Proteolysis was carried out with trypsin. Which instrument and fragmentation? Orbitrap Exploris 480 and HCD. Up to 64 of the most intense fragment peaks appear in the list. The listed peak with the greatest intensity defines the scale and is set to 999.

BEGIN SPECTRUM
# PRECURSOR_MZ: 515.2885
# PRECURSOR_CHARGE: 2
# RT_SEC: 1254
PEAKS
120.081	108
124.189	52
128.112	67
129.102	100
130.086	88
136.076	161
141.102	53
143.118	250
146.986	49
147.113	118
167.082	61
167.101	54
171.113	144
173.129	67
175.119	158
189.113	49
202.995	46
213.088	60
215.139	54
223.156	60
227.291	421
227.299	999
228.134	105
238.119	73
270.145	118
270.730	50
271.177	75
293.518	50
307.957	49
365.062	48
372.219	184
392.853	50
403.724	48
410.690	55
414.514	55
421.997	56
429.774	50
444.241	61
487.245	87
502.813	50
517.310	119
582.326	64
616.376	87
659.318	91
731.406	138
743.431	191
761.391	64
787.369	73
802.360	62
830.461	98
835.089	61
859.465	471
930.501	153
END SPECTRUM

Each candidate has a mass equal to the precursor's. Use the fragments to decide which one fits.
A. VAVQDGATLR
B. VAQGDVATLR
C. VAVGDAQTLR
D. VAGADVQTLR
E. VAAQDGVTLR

(D)
Matched b and y fragment ions: 5 for A, 5 for B, 5 for C, 8 for D and 4 for E.

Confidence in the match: high, 99%
Peak labels: 143.12 = a2; 171.11 = b2; 175.12 = y1; 228.13 = b3; 271.18 = y2-NH3; 517.31 = y4; 616.38 = y5; 731.41 = y6; 859.47 = y8; 930.50 = y9